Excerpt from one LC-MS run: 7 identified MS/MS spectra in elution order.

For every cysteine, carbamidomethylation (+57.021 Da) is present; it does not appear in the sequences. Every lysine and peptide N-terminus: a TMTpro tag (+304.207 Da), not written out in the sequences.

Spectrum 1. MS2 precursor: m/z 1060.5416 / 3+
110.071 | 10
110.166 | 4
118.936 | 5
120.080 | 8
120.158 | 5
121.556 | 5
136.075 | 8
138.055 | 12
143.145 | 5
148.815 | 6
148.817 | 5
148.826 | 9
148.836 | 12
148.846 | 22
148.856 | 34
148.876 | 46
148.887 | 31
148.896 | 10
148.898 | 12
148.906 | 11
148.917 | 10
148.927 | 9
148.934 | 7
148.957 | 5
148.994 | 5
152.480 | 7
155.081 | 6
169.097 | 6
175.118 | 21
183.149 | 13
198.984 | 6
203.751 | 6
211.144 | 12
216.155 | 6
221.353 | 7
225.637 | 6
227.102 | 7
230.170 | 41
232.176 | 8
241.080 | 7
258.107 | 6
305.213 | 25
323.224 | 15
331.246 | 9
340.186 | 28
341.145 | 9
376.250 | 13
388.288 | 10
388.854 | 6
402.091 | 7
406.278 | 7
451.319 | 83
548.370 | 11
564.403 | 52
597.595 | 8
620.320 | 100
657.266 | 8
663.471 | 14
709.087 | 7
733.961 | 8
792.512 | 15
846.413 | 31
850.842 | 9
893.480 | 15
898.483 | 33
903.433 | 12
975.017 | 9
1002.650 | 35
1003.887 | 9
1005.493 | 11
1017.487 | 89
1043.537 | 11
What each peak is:
451.319 → y1 +K
564.403 → y2 +I
663.471 → y3 +V
792.512 → y4 +E
1002.650 → y6 +PL
376.250 → b1 +A
620.320 → b3 +ED
846.413 → b5 +PE
903.433 → b6 +G
340.186 → int(EPL)
305.213 → tag ion
Proposed peptides: {"AEDPEGTTEQETGGSSAPEPLEVIK": 0.90}

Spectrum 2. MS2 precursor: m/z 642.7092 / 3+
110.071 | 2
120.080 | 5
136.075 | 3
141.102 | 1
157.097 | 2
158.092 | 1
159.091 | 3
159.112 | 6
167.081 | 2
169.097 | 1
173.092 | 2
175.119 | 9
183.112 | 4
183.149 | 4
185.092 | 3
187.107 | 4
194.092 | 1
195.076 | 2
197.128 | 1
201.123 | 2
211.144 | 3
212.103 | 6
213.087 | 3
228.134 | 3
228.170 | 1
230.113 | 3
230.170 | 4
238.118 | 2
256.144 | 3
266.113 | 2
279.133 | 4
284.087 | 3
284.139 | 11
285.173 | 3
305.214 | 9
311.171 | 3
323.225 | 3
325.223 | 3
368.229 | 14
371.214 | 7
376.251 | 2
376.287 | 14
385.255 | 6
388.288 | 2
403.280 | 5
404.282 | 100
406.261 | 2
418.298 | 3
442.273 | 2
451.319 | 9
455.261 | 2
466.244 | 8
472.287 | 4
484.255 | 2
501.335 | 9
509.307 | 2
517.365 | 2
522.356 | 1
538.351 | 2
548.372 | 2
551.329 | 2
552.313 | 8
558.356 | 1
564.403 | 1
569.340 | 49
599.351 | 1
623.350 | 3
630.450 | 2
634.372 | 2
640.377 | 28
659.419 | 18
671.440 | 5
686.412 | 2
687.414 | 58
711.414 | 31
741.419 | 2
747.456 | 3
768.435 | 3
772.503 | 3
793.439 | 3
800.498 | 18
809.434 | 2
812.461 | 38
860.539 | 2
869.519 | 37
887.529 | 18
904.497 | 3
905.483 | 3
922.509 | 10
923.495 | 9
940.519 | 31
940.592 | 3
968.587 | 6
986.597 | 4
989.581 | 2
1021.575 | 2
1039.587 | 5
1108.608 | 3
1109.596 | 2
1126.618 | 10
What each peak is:
175.119 → y1 +R
385.255 → y3 +PL
472.287 → y4 +S
569.340 → y5 +P
285.173 → y5^2+
640.377 → y6 +A
711.414 → y7 +A
812.461 → y8 +T
940.519 → y9 +Q
1039.587 → y10 +V
1126.618 → y11 +S
404.282 → b1 +V
501.335 → b2 +P
687.414 → b3 +W
800.498 → b4 +L
887.529 → b5 +S
986.597 → b6 +V
158.092 → y1-17
368.229 → y3-17
455.261 → y4-17
228.134 → y4-17^2+
551.329 → y5-18
552.313 → y5-17
623.350 → y6-17
922.509 → y9-18
923.495 → y9-17
1021.575 → y10-18
1108.608 → y11-18
1109.596 → y11-17
869.519 → b5-18
968.587 → b6-18
376.287 → a1
659.419 → a3
772.503 → a4
141.102 → int(AP-28)
157.097 → int(PS-28)
159.112 → int(SV-28)
167.081 → int(PS-18)
169.097 → int(AP)
173.092 → int(TA)
183.112 → int(LS-18)
183.149 → int(PL-28)
185.092 → int(PS)
187.107 → int(SV)
201.123 → int(LS)
211.144 → int(PL)
212.103 → int(QT-18)
230.113 → int(QT)
256.144 → int(PW-28)
284.139 → int(PW)
484.255 → int(PWLS)
159.091 → immonium W
305.214 → tag ion
Proposed peptides: {"VPWLSVQTAAPSPLR": 0.99}

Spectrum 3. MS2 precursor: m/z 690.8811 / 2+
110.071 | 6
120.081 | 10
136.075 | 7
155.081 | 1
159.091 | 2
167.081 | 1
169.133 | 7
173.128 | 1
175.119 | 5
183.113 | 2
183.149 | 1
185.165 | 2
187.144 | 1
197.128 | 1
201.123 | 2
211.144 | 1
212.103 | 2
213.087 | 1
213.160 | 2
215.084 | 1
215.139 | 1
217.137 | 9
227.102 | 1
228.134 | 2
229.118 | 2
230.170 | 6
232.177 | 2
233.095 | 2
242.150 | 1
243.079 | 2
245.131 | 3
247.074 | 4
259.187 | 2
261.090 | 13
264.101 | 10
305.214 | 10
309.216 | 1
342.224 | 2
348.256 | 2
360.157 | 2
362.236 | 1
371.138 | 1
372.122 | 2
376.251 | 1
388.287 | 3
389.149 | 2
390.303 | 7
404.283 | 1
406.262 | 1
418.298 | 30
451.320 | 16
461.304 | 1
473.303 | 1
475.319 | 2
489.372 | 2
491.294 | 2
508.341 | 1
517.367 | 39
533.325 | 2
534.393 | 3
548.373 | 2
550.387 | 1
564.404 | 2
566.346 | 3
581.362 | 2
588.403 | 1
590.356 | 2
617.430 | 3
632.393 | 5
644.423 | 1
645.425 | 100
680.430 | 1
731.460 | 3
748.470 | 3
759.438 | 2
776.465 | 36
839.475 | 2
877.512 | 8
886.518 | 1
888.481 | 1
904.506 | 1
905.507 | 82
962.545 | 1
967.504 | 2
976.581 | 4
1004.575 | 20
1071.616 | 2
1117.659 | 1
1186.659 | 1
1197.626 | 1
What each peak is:
264.101 → y2 +MN
418.298 → b1 +L
517.367 → b2 +V
645.425 → b3 +Q
776.465 → b4 +M
905.507 → b5 +E
1004.575 → b6 +V
1117.659 → b7 +L
247.074 → y2-17
360.157 → y3-17
759.438 → b4-17
888.481 → b5-17
390.303 → a1
489.372 → a2
617.430 → a3
748.470 → a4
877.512 → a5
976.581 → a6
185.165 → int(VL-28)
201.123 → int(EV-28)
213.160 → int(VL)
217.137 → int(LM-28)
228.134 → int(VQ)
229.118 → int(EV)
233.095 → int(ME-28)
243.079 → int(ME-18)
245.131 → int(LM)
261.090 → int(ME)
371.138 → int(QME-18)
389.149 → int(QME)
305.214 → tag ion
Proposed peptides: {"LVQMEVLMN": 0.99}

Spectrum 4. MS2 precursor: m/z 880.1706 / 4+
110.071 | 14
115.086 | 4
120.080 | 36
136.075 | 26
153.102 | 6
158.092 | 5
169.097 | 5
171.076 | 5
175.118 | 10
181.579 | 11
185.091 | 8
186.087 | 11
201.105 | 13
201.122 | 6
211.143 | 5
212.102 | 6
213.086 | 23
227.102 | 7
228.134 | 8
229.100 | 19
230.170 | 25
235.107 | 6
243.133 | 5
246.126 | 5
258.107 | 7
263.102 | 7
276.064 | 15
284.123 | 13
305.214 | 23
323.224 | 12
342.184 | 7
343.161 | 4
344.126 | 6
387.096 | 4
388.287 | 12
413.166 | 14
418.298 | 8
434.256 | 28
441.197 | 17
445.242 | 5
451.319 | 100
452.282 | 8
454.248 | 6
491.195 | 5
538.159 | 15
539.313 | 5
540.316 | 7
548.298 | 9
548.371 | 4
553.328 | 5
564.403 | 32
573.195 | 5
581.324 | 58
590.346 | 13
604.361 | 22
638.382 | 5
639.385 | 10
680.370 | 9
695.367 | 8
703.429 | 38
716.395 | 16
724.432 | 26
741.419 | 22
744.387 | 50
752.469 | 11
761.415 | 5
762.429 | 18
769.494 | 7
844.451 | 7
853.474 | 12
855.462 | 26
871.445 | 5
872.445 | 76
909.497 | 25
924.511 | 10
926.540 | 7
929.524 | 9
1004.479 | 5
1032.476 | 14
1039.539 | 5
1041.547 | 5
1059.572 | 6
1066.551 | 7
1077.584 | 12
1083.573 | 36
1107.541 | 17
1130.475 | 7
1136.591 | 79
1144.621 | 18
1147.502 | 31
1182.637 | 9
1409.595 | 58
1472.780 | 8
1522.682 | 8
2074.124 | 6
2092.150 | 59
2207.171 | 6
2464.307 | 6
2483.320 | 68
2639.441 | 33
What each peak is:
451.319 → y1 +K
564.403 → y2 +L
724.432 → y3 +C
853.474 → y4 +E
924.511 → y5 +A
1039.539 → y6 +D
1136.591 → y7 +P
434.256 → b1 +E
581.324 → b2 +F
744.387 → b3 +Y
872.445 → b4 +Q
1032.476 → b5 +C
1147.502 → b6 +D
1409.595 → b8 +FD
1522.682 → b9 +I
454.248 → y5-17^2+
1130.475 → b6-17
553.328 → a2
716.395 → a3
844.451 → a4
1004.479 → a5
158.092 → int(GQ-28)
185.091 → int(DP-28)
186.087 → int(GQ)
201.105 → int(PM-28)
211.143 → int(IP)
213.086 → int(DP)
229.100 → int(PM)
235.107 → int(DF-28)
263.102 → int(DF)
276.064 → int(CD)
284.123 → int(PDA)
342.184 → int(PMI)
344.126 → int(DPM)
413.166 → int(PDAE)
491.195 → int(FDPM)
538.159 → int(CDFD)
573.195 → int(PDAEC)
120.080 → immonium F
136.075 → immonium Y
305.214 → tag ion
Proposed peptides: {"EFYQCDFDIAGQFDPMIPDAECLK": 0.99}

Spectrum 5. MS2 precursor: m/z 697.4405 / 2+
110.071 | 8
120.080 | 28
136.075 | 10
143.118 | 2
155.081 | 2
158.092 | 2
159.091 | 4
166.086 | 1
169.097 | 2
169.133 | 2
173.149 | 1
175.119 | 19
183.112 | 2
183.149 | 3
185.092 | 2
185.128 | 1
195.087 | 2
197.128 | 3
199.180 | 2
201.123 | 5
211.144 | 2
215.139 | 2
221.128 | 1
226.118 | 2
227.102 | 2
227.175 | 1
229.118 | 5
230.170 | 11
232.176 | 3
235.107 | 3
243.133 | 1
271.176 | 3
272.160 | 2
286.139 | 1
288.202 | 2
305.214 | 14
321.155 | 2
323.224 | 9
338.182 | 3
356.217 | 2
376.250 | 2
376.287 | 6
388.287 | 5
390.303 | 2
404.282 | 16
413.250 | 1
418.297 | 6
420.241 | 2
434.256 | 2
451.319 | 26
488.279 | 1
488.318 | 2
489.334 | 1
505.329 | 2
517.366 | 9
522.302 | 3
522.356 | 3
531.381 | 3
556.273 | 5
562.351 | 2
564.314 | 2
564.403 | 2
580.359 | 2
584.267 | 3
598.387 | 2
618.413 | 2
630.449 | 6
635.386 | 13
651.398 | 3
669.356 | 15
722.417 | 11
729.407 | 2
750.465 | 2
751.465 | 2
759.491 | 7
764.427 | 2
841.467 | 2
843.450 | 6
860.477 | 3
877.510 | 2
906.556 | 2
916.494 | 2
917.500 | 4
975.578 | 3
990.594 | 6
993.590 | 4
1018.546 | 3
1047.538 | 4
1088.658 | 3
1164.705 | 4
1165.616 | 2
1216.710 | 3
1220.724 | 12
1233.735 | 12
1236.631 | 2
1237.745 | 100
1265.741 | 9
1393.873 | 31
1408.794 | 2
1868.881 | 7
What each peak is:
175.119 → y1 +R
288.202 → y2 +L
488.318 → y4 +SL
635.386 → y5 +F
764.427 → y6 +E
877.510 → y7 +I
990.594 → y8 +L
404.282 → b1 +V
517.366 → b2 +L
630.449 → b3 +I
759.491 → b4 +E
906.556 → b5 +F
993.590 → b6 +S
158.092 → y1-17
271.176 → y2-17
860.477 → y7-17
975.578 → b6-18
1088.658 → b7-18
376.287 → a1
1393.873 → p
356.217 → int(LIE)
120.080 → immonium F
305.214 → tag ion
Proposed peptides: {"VLIEFSLLR": 0.99}

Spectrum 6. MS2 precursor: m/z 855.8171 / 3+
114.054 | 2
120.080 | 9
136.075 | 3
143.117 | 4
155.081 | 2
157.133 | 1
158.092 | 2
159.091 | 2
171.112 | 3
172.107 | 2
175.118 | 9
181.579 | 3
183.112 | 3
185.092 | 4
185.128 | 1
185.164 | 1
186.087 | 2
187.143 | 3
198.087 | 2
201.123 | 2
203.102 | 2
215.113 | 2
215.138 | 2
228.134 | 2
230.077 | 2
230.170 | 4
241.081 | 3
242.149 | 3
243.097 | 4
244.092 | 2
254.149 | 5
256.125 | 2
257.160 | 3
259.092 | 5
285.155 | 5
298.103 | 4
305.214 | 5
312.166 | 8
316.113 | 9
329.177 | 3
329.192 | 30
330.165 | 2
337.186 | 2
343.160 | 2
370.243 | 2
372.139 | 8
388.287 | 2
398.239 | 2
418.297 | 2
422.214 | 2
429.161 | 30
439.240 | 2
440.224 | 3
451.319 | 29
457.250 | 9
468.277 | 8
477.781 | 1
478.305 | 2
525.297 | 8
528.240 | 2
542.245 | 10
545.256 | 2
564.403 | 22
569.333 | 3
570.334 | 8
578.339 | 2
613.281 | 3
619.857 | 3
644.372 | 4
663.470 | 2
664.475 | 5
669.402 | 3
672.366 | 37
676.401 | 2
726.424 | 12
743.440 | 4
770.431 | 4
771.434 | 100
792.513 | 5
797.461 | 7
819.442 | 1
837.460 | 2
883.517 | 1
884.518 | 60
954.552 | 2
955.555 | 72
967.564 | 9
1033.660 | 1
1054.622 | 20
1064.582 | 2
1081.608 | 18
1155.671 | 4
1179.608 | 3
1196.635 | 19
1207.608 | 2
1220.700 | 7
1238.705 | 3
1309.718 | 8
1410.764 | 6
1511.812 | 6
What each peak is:
175.118 → y1 +R
329.192 → y3 +PG
457.250 → y4 +Q
570.334 → y5 +I
669.402 → y6 +V
726.424 → y7 +G
797.461 → y8 +A
967.564 → y10 +IG
1081.608 → y11 +N
1196.635 → y12 +D
1309.718 → y13 +I
1410.764 → y14 +T
1511.812 → y15 +T
468.277 → b1 +Y
525.297 → b2 +G
672.366 → b3 +F
771.434 → b4 +V
884.518 → b5 +I
955.555 → b6 +A
1054.622 → b7 +V
1155.671 → b8 +T
158.092 → y1-17
215.113 → y2-17
312.166 → y3-17
439.240 → y4-18
440.224 → y4-17
837.460 → y9-17
1064.582 → y11-17
1179.608 → y12-17
1238.705 → b9-18
644.372 → a3
743.440 → a4
143.117 → int(AV-28)
155.081 → int(PG)
157.133 → int(IA-28)
171.112 → int(AV)
183.112 → int(VT-18)
185.092 → int(TT-18)
185.128 → int(IA)
186.087 → int(GAG)
187.143 → int(TI-28)
201.123 → int(VT)
203.102 → int(TT)
215.138 → int(TI)
228.134 → int(NI)
230.077 → int(DN)
242.149 → int(IQ)
285.155 → int(NIG)
330.165 → int(TID)
343.160 → int(IDN)
398.239 → int(GVIQ)
120.080 → immonium F
136.075 → immonium Y
305.214 → tag ion
Proposed peptides: {"YGFVIAVTTIDNIGAGVIQPGR": 0.99}

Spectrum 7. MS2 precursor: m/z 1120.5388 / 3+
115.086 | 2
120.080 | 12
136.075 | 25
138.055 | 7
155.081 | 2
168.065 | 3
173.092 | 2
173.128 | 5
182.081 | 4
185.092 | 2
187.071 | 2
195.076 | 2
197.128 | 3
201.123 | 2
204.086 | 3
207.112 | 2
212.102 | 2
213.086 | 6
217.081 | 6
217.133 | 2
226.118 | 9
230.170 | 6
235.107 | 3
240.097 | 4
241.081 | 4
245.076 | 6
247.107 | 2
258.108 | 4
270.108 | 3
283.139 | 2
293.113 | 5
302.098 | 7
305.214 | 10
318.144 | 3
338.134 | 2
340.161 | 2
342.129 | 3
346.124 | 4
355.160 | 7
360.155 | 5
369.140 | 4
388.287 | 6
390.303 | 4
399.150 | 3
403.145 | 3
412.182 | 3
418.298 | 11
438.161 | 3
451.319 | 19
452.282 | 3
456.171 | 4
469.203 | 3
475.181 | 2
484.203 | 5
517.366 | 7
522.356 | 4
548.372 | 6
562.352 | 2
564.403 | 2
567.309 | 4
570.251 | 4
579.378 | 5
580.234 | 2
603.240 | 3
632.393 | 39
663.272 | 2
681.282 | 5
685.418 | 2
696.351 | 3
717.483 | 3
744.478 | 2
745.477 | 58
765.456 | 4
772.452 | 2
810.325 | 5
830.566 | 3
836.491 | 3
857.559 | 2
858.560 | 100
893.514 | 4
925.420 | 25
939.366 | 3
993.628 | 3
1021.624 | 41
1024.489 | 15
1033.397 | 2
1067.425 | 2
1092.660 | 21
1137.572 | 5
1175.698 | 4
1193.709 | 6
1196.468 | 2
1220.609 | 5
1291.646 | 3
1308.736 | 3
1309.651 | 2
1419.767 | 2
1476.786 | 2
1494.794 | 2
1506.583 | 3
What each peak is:
182.081 → y1 +Y
1506.583 → y13
418.298 → b1 +I
517.366 → b2 +V
632.393 → b3 +D
745.477 → b4 +I
858.560 → b5 +L
1021.624 → b6 +Y
1092.660 → b7 +A
1193.709 → b8 +T
1308.736 → b9 +D
1494.794 → b11 +EG
293.113 → y2-18
1175.698 → b8-18
1419.767 → b10-18
1476.786 → b11-18
390.303 → a1
717.483 → a4
830.566 → a5
993.628 → a6
155.081 → int(GP)
173.092 → int(AT)
185.092 → int(PD-28)
187.071 → int(EG)
207.112 → int(YA-28)
212.102 → int(GGP)
213.086 → int(PD)
217.081 → int(TD)
226.118 → int(PQ)
235.107 → int(YA)
240.097 → int(QE-18)
245.076 → int(DE)
258.108 → int(QE)
283.139 → int(GPQ)
302.098 → int(DEG)
340.161 → int(GGPQ)
342.129 → int(PDE)
346.124 → int(TDE)
355.160 → int(PQE)
399.150 → int(PDEG)
403.145 → int(TDEG)
412.182 → int(GPQE)
456.171 → int(PDEGG)
484.203 → int(PQEE)
120.080 → immonium F
136.075 → immonium Y
305.214 → tag ion
Proposed peptides: {"IVDILYATDEGFVIPDEGGPQEEQEEY": 0.90}

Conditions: Sample: Mus musculus. The protease here was trypsin. The data come from Orbitrap Fusion Lumos.